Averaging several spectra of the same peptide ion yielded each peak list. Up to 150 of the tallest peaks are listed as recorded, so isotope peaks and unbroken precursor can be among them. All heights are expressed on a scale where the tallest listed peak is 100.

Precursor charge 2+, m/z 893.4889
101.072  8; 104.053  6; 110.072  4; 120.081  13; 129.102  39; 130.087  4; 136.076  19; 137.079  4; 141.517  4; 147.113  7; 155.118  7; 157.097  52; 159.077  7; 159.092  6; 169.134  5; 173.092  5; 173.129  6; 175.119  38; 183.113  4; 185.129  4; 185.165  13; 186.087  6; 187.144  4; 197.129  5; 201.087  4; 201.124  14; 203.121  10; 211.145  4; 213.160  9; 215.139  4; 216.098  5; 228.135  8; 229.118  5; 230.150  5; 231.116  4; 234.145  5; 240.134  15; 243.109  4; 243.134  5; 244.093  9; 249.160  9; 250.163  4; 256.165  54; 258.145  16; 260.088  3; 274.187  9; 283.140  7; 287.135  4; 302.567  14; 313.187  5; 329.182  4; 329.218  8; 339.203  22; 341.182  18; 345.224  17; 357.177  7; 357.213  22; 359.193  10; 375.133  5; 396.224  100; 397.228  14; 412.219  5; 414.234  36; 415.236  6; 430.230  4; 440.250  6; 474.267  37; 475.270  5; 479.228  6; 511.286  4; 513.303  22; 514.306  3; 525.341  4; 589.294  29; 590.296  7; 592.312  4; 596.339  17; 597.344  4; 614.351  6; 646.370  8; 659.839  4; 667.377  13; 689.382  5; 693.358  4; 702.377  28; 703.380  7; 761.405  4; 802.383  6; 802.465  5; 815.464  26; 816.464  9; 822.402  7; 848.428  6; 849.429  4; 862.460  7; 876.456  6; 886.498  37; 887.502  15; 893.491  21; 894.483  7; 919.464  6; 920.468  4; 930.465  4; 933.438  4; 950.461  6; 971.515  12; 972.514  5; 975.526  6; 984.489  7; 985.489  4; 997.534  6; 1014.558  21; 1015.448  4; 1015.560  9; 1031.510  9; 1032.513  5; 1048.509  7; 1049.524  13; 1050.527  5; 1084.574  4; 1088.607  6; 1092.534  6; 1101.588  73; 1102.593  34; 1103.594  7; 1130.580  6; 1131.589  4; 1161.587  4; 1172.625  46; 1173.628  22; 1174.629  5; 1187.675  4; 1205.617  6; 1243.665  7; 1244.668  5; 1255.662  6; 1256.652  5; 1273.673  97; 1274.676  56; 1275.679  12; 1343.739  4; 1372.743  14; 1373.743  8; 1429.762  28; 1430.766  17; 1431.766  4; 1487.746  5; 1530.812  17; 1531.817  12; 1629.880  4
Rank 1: (+43.01)-IVTGVTASQALLDEAVR, confident, 99%
Elemental formula: C76H132N22O27 | Calculated monoisotopic mass: 1784.9632 Da | Explained intensity: 73%
Identified fragments: 396.224 = b4-H2O, 1273.673 = y12, 1101.588 = y10, 1274.676 = y12 13C, 256.165 = b2, 157.097 = b1, 1172.625 = y11, 129.102 = a1, 175.119 = y1, 886.498 = y8, 474.267 = y4, 414.234 = b4, 1102.593 = y10 13C, 589.294 = y5, 702.377 = y6, 1429.762 = y14, 815.464 = y7, 1173.628 = y11 13C, 339.203 = b3-H2O, 357.213 = b3, 513.303 = b5, 893.491 = precursor^2, 1014.558 = y9, 1430.766 = y14 13C, 1530.812 = y15, 345.224 = y3, 596.339 = b6-H2O, 258.145 = int VTG, 887.502 = y8 13C, 240.134 = int VTG-H2O, 201.124 = int VT, 1372.743 = y13, 397.228 = b4-H2O 13C, 667.377 = b7-H2O, 1275.679 = y12 13C2, 1531.817 = y15 13C, 971.515 = b10, 359.193 = int TGVT, 816.464 = y7 13C, 274.187 = y2, 1015.560 = y9 13C, 329.218 = a3, 101.072 = Imm-Q, 1373.743 = y13 13C, 703.380 = y6 13C, 159.077 = int TG, 1103.594 = y10 13C2, 590.296 = y5 13C, 614.351 = b6, 997.534 = y9-NH3, 173.129 = int VT-CO, 415.236 = b4 13C, 1255.662 = y12-H2O, 1256.652 = y12-H2O 13C, 475.270 = y4 13C, 313.187 = int QAL, 1174.629 = y11 13C2, 216.098 = int SQ, 229.118 = int LD, 972.514 = b10 13C, 173.092 = int TA, 1431.766 = y14 13C2, 287.135 = int ASQ, 329.182 = int GVTA, 1629.880 = y16, 185.129 = int AL, 597.344 = b6-H2O 13C, 183.113 = int VT-H2O, 201.087 = int EA, 514.306 = b5 13C

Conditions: In terms of species, the sample is from Escherichia coli. These are HCD spectra.